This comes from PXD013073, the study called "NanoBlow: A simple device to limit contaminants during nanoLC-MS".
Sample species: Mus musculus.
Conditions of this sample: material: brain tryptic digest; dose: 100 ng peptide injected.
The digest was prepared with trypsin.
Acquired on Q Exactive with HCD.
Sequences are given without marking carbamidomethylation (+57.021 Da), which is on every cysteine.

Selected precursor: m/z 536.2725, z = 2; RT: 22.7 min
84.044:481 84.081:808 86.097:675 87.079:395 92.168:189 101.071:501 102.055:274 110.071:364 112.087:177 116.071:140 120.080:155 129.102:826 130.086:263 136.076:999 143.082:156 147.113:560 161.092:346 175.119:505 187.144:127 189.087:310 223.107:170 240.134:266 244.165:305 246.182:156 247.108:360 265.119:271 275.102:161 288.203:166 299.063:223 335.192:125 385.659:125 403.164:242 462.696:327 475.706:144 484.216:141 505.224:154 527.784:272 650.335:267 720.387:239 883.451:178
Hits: {"TSYSVSNSVK": "80%"}
Precursor neutral mass: 1070.530 Da
Fragment assignments:
- immonium Y, 136.076
- y1-H2O, 129.102
- immonium K-NH3, 84.081
- y1, 147.113
- a2, 161.092
- b2, 189.087
- y1-NH3, 130.086
- y7, 720.387
- y8, 883.451
- y2, 246.182